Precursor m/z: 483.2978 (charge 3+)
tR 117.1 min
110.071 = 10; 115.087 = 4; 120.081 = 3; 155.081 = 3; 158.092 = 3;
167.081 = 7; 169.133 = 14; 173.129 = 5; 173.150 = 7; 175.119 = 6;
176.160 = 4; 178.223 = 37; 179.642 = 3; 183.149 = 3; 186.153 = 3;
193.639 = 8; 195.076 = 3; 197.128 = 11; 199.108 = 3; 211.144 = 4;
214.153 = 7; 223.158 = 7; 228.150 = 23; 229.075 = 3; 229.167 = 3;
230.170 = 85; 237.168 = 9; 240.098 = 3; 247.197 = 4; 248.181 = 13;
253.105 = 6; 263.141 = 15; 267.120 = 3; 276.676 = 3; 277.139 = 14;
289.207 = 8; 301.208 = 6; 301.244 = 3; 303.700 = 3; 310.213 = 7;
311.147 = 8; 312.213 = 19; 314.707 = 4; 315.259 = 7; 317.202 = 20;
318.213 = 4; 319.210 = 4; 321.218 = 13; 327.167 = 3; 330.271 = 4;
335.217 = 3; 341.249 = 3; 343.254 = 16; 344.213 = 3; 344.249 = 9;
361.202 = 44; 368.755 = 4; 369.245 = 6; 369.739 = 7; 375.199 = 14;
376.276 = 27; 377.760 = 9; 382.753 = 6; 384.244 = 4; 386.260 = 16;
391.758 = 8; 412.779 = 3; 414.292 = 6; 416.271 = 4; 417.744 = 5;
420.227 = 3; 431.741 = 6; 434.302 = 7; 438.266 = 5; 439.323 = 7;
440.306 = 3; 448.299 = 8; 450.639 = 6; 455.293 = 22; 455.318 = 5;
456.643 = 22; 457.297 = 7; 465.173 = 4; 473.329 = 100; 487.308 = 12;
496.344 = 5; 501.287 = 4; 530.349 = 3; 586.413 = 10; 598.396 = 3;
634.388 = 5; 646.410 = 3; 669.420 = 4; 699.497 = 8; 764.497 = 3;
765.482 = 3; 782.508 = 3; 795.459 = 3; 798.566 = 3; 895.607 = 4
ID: (tmt)-RS(ph)PVLLPK(tmt)
ID confidence: firm, 99%
Modified residues: a TMT 6/10/11-plex tag on the N-terminus, phosphorylation on S2 and a TMT 6/10/11-plex tag on K8; Calculated mass: 1446.8729 Da; Error: -0.9 ppm; Cleavages seen: 7 of 7; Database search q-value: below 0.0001; Protein: Protein bicaudal D homolog 2 (Bicd2, Q921C5); Location: 577-584; Species: Mus musculus; Neutral mass: 1446.872 Da; Residues whose order the peaks leave open: none
Annotation: 193.639: b1++, 228.150: b2-H3PO4++, 230.170: tag ion, 237.168: y2++, 276.676: b3-H3PO4++, 277.139: b2++, 310.213: PVL internal, 375.199: b4++, 376.276: y1, 382.753: b5-H3PO4++, 431.741: b5++, 450.639: precursor-H3PO4+++, 455.293: b2-H3PO4, 455.318: y2-H2O, 473.329: y2, 586.413: y3, 699.497: y4, 764.497: b5-H3PO4, 798.566: y5

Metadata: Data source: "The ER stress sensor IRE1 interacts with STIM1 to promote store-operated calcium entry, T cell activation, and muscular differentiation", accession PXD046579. Taxon: Mus musculus. Lysis, trypsin digestion, TMT labelling, pooling, Fe-NTA phosphopeptide enrichment; nanoLC C18 180 min gradient on Orbitrap Fusion Lumos, DDA with HCD MS2 in Orbitrap. Experimental condition: strain: mouse embryonic fibroblasts; material: cells; medium: 25 mM glucose medium; extract: Fe-NTA phosphopeptide enrichment; mixed genotypes: IRE1 knockout and IRE1 knockout with IRE1-HA re-expression. Proteolysis was carried out with trypsin. Instrument and fragmentation method: Orbitrap Fusion Lumos, HCD.